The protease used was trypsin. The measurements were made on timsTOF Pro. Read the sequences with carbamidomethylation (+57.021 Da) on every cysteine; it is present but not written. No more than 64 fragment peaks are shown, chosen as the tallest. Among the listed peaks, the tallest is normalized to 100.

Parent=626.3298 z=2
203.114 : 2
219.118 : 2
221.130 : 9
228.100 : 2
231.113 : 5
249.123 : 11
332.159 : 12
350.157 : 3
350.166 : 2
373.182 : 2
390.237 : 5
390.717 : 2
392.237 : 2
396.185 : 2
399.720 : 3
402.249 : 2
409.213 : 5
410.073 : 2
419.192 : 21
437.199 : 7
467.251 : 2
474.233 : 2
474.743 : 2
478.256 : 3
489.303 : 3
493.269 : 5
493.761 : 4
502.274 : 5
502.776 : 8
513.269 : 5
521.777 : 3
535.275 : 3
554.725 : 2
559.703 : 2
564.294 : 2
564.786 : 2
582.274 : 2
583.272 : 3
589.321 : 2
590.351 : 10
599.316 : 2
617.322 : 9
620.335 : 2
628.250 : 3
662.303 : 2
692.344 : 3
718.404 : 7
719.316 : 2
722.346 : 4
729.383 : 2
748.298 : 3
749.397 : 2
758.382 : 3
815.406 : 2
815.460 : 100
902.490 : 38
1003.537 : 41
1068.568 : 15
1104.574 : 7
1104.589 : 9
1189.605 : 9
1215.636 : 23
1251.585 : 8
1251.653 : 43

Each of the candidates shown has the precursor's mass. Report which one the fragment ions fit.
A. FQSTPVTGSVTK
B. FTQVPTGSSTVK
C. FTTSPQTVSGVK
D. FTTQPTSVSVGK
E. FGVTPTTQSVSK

Candidate C, FTTSPQTVSGVK. In terms of matched b and y ions, the counts are 1 for A, 4 for B, 13 for C, 8 for D and 2 for E.

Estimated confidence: almost certain
Annotation: 221.130 = a(2), 231.113 = b(2)-H2O, 249.123 = b(2), 332.159 = b(3)-H2O, 350.166 = b(3), 390.237 = y(4), 399.720 = y(8)-NH3++, 419.192 = b(4)-H2O, 437.199 = b(4), 489.303 = y(5), 493.269 = y(10)-H2O++, 493.761 = y(10)-NH3++, 502.274 = y(10)++, 513.269 = int(PQTVS), 590.351 = y(6), 617.322 = precursor-H2O++, 662.303 = b(6), 718.404 = y(7), 815.460 = y(8), 902.490 = y(9), 1003.537 = y(10), 1104.589 = y(11), 1251.653 = precursor